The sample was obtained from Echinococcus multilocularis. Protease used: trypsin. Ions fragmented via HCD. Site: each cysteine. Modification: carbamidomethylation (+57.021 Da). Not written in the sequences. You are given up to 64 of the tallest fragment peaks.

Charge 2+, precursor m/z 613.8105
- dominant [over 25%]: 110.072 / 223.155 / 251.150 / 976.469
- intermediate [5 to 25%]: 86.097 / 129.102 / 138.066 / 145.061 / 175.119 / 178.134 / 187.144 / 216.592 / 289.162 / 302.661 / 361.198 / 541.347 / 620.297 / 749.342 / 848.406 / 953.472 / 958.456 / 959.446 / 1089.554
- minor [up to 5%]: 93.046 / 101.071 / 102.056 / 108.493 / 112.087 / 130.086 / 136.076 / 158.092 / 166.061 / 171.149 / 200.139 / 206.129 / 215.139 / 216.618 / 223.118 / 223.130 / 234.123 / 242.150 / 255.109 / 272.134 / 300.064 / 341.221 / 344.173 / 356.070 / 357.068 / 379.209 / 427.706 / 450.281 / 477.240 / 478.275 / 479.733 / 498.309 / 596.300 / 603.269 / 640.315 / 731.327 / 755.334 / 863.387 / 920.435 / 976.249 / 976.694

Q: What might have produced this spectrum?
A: {"HIQVETTENR": 0.99}

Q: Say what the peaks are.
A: 223.155 (a2) | 110.072 (H immonium) | 976.469 (y8) | 251.150 (b2) | 361.198 (b3-H2O) | 848.406 (y7) | 959.446 (y8-NH3) | 1089.554 (y9) | 958.456 (y8-H2O) | 749.342 (y6) | 289.162 (y2) | 86.097 (L/I immonium) | 175.119 (y1) | 620.297 (y5) | 379.209 (b3) | 242.150 (int IQ) | 272.134 (y2-NH3) | 731.327 (y6-H2O) | 101.071 (Q immonium) | 478.275 (b4) | 341.221 (int IQV) | 112.087 (R-NH3 immonium) | 479.733 (y8-H2O^2) | 102.056 (E immonium) | 450.281 (a4) | 158.092 (y1-NH3) | 603.269 (y5-NH3)

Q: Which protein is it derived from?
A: YT521 B protein (EmuJ_000358200, A0A068XW82), residues 626 to 635.

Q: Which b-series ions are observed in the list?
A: b2, b3 and b4.

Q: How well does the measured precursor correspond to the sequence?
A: The calculated value is m/z 613.8098, and the resulting error is +1.1 ppm.